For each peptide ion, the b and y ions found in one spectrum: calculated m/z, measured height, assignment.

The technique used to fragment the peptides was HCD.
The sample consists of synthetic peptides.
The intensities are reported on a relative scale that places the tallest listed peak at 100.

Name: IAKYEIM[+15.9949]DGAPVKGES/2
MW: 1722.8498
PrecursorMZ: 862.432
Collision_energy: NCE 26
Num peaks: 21
313.223 18 b3
420.209 73 y4
476.287 36 b4
605.329 27 b5
616.330 100 y6
716.879 9 b13^2
718.413 27 b6
744.389 45 y8
745.390 27 b14^2
770.372 73 y14^2
805.890 27 y15^2
809.911 91 b15^2
859.416 18 y9
865.449 9 b7
980.476 27 b8
1006.451 27 y10
1108.534 64 b10
1119.535 18 y11
1248.578 18 y12
1304.656 27 b12
1411.641 36 y13

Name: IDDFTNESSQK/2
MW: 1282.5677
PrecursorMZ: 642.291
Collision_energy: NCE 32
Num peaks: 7
229.118 56 b2
344.145 69 b3
491.214 2 b4
793.369 54 y7
940.437 35 y8
1055.464 72 y9
1170.491 100 y10

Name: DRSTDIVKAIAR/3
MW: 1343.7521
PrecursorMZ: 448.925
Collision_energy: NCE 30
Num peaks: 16
175.119 5 y1
246.156 2 y2
279.690 27 y5^2
288.125 2 b5^2
329.224 12 y6^2
359.240 15 y3
385.766 15 y7^2
430.277 85 y4
460.215 6 b4
493.767 5 b9^2
537.319 4 y10^2
558.372 84 y5
575.242 100 b5
657.441 16 y6
688.326 69 b6
787.394 30 b7

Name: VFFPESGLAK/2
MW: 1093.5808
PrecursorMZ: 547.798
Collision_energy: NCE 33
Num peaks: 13
147.113 4 y1
218.150 4 y2
247.144 56 b2
331.234 3 y3
351.195 41 y7^2
388.255 6 y4
394.213 2 b3
424.729 14 y8^2
475.287 19 y5
604.330 13 y6
701.383 100 y7
848.451 49 y8
995.520 7 y9

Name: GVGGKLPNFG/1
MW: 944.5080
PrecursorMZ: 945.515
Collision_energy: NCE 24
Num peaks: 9
399.235 17 b5
434.203 11 y4
512.319 100 b6
547.287 11 y5
609.372 2 b7
723.415 4 b8
732.404 2 y7
789.425 7 y8
870.483 17 b9

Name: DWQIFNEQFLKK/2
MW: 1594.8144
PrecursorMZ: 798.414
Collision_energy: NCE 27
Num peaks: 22
147.113 13 y1
275.208 16 y2
302.114 45 b2
388.292 8 y3
430.172 81 b3
535.360 9 y4
543.256 26 b4
583.832 4 y9^2
647.861 32 y10^2
663.419 8 y5
690.325 7 b5
740.901 22 y11^2
792.461 11 y6
804.367 2 b6
906.504 36 y7
933.410 5 b7
1053.573 100 y8
1061.469 2 b8
1166.657 64 y9
1208.537 4 b9
1294.715 15 y10
1321.621 2 b10

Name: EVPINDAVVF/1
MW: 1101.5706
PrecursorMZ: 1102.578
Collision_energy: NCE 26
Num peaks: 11
229.118 2 b2
265.155 1 y2
326.171 3 b3
439.255 3 b4
553.298 4 b5
664.330 3 y6
668.325 4 b6
739.362 66 b7
838.430 100 b8
874.467 62 y8
937.499 45 b9

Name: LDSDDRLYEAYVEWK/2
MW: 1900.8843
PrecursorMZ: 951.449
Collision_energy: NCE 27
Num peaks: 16
147.113 14 y1
333.192 62 y2
462.235 24 y3
546.204 8 b5
561.303 11 y4
678.851 18 y10^2
720.836 10 b12^2
736.364 30 y11^2
837.394 100 y13^2
878.397 8 b14^2
1107.495 13 b9
1178.532 20 b10
1341.596 30 b11
1440.664 30 b12
1569.707 79 b13
1755.786 18 b14

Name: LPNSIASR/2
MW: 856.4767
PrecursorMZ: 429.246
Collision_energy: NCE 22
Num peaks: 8
211.144 5 b2
333.188 5 y3
372.704 100 y7^2
412.219 2 b4
446.272 3 y4
533.304 6 y5
647.347 14 y6
744.400 8 y7

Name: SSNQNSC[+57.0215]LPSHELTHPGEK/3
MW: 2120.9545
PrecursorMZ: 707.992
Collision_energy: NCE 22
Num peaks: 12
175.071 8 b2
417.173 16 b4
430.230 8 y4
531.216 8 b5
616.307 56 y11^2
672.849 12 y12^2
752.864 28 y13^2
796.380 60 y14^2
846.873 4 b15^2
853.402 100 y15^2
917.431 44 y16^2
974.453 32 y17^2

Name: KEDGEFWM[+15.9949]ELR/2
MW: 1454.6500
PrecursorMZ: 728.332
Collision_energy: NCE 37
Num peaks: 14
175.119 71 y1
258.145 22 b2
288.203 100 y2
373.172 24 b3
417.246 24 y3
559.236 13 b5
564.281 16 y4
706.304 16 b6
750.360 13 y5
897.429 22 y6
1026.471 9 y7
1083.493 27 y8
1198.520 27 y9
1327.562 24 y10

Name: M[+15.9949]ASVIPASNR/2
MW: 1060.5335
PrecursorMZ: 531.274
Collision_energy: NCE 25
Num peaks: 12
219.080 32 b2
272.646 3 y5^2
306.112 8 b3
376.194 1 y3
405.180 16 b4
447.231 3 y4
518.264 20 b5
544.284 100 y5
657.368 31 y6
756.436 20 y7
843.468 34 y8
914.505 4 y9

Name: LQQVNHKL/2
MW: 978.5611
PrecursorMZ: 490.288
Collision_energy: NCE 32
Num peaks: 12
132.102 8 y1
242.150 100 b2
260.197 44 y2
370.208 20 b3
397.256 37 y3
424.741 56 b7^2
433.746 30 y7^2
511.299 45 y4
610.367 43 y5
738.426 98 y6
848.474 8 b7
866.484 18 y7

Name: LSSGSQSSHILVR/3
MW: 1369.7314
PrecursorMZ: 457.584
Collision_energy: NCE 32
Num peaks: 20
175.119 49 y1
201.123 44 b2
274.187 21 y2
319.211 7 y5^2
362.727 5 y6^2
387.271 54 y3
406.243 15 y7^2
470.272 15 y8^2
500.355 40 y4
513.788 39 y9^2
542.299 46 y10^2
585.815 73 y11^2
629.331 56 y12^2
637.414 40 y5
724.446 53 y6
811.478 100 y7
871.390 4 b9
939.537 24 y8
1026.569 10 y9
1083.591 11 y10